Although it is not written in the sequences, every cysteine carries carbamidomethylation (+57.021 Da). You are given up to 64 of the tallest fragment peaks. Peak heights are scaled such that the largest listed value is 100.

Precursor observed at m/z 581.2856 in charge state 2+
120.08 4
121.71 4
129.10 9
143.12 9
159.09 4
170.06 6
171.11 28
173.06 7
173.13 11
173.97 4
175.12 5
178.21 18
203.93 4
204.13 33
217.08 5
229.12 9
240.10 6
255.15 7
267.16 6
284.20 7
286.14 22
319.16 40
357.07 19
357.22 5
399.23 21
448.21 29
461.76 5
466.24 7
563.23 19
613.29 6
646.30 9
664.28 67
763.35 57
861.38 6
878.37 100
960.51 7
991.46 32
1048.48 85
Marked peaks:
- y(2), 204.13
- y(3), 319.16
- y(4), 448.21
- y(5), 563.23
- y(6), 664.28
- y(7), 763.35
- y(8), 878.37
- y(9), 991.46
- y(10), 1048.48
- b(2), 171.11
- b(3), 284.20
- b(4), 399.23
- y(1)-H2O, 129.10
- a(2), 143.12
- internal N(deam)G, 173.06
- internal TD, 217.08
- internal LD, 229.12
- internal GLD, 286.14
ID: LGLDVTDEN(deam)GK
Estimated confidence: high
Modifications: deamidation on N9
Elemental formula: C48H80N12O21
Mass error: +0.5 ppm
Bond coverage: 9 of 10
Measured neutral mass: 1160.557 Da

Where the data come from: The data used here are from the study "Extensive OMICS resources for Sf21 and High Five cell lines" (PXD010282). Organisms in this study: Spodoptera frugiperda and Trichoplusia ni. The sample: strain: High Five; material: cells; extract: tryptic peptides, high pH reversed-phase prefractionated; method: MaxQuant Andromeda peak list, HCD FTMS. Proteolysis: trypsin. The peak lists were processed by MaxQuant, which moves fragments of known charge to their 1+ m/z.